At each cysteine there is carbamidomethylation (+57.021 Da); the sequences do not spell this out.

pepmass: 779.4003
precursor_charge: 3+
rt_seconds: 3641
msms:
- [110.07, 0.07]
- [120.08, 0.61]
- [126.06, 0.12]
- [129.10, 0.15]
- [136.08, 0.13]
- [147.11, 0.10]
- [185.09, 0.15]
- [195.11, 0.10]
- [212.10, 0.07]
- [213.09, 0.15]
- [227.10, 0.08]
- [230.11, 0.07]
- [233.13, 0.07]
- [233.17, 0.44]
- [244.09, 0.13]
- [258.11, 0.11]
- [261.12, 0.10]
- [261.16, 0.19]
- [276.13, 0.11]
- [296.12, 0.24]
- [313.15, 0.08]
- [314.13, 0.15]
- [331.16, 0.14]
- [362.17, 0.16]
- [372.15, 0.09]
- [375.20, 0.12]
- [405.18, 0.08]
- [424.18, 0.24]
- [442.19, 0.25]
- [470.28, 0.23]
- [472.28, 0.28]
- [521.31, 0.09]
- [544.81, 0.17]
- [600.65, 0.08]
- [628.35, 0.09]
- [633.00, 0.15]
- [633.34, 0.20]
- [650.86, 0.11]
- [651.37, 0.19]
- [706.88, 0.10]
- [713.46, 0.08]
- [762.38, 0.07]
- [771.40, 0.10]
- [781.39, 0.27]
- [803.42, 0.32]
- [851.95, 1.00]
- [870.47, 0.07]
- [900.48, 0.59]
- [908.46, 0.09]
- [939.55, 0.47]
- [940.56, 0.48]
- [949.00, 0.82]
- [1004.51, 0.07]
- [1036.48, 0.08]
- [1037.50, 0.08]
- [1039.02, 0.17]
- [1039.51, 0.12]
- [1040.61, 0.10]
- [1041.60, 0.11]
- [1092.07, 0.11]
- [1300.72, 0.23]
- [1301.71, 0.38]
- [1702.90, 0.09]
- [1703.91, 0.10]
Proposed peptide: FLNEQFQEPYTPELKPVEK (prob. 90%)
Mods: none
Molecular formula: C109H162N24O33
Calculated monoisotopic mass: 2335.1736 Da
Mass error: +2.3 ppm
Bond coverage: 8 of 18
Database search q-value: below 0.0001
Species: Mus musculus
Residues the ladder does not order: F1-L2, E4-E8, P9-Y10, P12-E13, L14-K15, P16-E18
Ion assignments: 120.08 is immonium F | 129.10 is y1-H2O | 136.08 is immonium Y | 147.11 is y1 | 233.17 is a2 | 261.16 is b2 | 362.17 is int. PYT | 372.15 is int. NEQ | 375.20 is b3 | 405.18 is int. EQF | 470.28 is y8²⁺ | 472.28 is y4 | 650.86 is y11²⁺ | 706.88 is y12-NH3²⁺ | 713.46 is y6 | 908.46 is y15-NH3²⁺ | 939.55 is y8 | 940.56 is y8 13C | 1036.48 is b8 | 1040.61 is y9 | 1041.60 is y9 13C | 1300.72 is y11

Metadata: Organism of origin: Mus musculus. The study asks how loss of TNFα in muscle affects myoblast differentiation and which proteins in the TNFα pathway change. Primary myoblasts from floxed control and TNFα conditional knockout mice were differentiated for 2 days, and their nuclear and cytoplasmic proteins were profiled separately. Experimental condition: material: primary myoblasts; genotype: floxed control (Tnf flox); time: 2 days differentiation; extract: nuclear protein fraction. Proteolysis: trypsin. Note that the data were acquired on Orbitrap Exploris 480 with HCD fragmentation.